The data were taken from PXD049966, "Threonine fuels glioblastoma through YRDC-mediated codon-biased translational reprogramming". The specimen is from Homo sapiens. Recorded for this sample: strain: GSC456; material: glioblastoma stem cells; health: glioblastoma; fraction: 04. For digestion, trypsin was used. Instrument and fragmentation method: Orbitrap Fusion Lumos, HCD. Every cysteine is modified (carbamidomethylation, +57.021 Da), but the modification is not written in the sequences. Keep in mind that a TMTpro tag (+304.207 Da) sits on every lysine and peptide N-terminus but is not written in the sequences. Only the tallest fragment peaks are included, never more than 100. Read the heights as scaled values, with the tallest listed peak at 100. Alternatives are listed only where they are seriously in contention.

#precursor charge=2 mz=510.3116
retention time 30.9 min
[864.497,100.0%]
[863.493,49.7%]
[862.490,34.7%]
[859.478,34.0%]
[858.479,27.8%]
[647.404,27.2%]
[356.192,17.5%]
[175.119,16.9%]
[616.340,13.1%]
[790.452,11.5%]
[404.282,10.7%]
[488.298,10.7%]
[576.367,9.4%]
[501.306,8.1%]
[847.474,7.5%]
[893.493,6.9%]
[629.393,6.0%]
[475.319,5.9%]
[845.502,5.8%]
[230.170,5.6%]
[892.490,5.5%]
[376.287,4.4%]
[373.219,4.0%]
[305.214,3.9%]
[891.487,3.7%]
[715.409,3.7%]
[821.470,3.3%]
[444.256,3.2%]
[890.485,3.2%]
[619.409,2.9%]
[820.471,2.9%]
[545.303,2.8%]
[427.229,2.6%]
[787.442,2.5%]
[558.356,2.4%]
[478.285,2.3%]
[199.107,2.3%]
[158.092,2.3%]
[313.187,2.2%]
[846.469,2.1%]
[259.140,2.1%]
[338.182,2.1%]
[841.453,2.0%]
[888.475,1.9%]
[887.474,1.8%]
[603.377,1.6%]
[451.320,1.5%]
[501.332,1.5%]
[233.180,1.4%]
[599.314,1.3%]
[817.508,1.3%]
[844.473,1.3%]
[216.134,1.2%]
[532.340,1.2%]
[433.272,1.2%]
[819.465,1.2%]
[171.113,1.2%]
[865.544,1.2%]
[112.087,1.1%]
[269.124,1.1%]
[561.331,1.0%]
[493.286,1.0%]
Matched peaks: 175.12 is y1, 373.22 is y3, 444.26 is y4, 545.30 is y5, 616.34 is y6, 404.28 is b1, 475.32 is b2, 576.37 is b3, 647.40 is b4, 845.50 is b6, 158.09 is y1-NH3, 259.14 is y2-NH3, 356.19 is y3-NH3, 427.23 is y4-NH3, 599.31 is y6-NH3, 558.36 is b3-H2O, 629.39 is b4-H2O, 376.29 is a1, 619.41 is a4, 817.51 is a6, 501.31 is precursor-H2O++, 112.09 is imm(R-NH3), 305.21 is intact tag
Candidates, best first:
  VATAPTR - 99%
Calculated monoisotopic mass: 1018.6096 Da | Error: -0.9 ppm | Cleavages seen: 5 of 6 | From protein: E2F-associated phosphoprotein (EAPP, Q56P03) | Location: 94-100